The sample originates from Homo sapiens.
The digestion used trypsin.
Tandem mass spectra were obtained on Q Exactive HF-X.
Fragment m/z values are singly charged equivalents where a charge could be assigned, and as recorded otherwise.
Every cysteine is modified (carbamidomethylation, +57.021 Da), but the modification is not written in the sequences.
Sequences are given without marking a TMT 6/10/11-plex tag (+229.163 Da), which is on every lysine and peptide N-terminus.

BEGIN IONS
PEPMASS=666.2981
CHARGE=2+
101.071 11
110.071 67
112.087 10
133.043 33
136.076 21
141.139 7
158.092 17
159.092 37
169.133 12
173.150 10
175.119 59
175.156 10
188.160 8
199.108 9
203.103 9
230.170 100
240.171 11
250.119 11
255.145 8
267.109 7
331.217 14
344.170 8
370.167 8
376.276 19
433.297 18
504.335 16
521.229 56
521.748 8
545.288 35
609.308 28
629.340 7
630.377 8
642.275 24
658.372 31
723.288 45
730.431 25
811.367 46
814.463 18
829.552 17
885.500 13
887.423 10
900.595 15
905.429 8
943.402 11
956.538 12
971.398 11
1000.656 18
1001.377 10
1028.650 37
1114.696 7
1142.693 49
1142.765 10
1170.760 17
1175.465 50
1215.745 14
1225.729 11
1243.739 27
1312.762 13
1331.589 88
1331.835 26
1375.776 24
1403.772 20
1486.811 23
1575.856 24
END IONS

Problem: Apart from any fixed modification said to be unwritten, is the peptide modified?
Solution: None.

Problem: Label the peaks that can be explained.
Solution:
ion	m/z
y1	175.119
y3	521.229
y5	723.288
y7	1001.377
b1	331.217
b3	609.308
b5	811.367
b6	971.398
y1-NH3	158.092
y2-NH3	344.170
a6	943.402
precursor	1331.589
imm(R-NH3)	112.087
imm(C(cam))	133.043
imm(Y)	136.076
imm(W)	159.092
cleaved tag	230.170

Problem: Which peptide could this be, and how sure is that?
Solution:
#1 TYDSDCWR	0.95

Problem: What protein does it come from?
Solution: Agrin (AGRN, O00468), residues 435 to 442.

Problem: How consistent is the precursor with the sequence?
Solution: Calculation gives m/z 666.2980, hence an error of +0.1 ppm.

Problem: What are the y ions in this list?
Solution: y1, y3, y5 and y7.